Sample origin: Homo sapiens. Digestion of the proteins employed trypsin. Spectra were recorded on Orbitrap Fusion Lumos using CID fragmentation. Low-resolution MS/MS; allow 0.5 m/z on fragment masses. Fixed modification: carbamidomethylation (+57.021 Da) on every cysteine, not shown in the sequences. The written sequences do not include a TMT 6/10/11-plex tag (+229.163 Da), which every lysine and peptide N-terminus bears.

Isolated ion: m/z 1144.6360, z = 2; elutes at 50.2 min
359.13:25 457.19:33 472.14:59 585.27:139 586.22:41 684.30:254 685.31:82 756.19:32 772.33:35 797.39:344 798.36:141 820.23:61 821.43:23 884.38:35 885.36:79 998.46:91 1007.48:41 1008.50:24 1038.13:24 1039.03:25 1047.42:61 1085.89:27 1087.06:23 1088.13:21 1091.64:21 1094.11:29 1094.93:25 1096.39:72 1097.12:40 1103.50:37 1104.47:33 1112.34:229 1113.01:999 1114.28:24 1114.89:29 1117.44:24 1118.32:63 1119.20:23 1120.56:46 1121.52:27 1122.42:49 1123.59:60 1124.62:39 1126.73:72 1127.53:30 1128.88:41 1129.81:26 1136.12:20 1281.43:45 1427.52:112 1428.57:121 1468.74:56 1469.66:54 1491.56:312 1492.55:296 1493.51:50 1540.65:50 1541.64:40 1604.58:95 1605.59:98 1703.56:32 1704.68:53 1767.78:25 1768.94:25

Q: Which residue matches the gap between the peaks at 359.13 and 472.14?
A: They sit 113.01 apart, and that matches leucine or isoleucine (L/I) (residue mass 113.08).

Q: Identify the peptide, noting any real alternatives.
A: ELLVLPIYANLPSDM(ox)QAR - 0.99

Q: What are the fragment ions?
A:
359.13	b1
472.14	b2
585.27	b3
586.22	b3 13C
684.30	b4
685.31	b4 13C
797.39	b5
798.36	b5 13C
820.23	y7
1007.48	b7
1008.50	b7 13C
1047.42	y9
1118.32	y10
1119.20	y10 13C
1281.43	y11
1468.74	b11
1469.66	b11 13C
1491.56	y13
1492.55	y13 13C
1604.58	y14
1605.59	y14 13C
1767.78	b14
1768.94	b14 13C

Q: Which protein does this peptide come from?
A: Pre-mRNA-splicing factor ATP-dependent RNA helicase DHX16 (DHX16, O60231), residues 641 to 658.

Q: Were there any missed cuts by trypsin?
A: No, none.

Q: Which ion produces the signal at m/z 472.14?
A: m/z 472.14: b2, the first 2 residues (EL), charge 1+.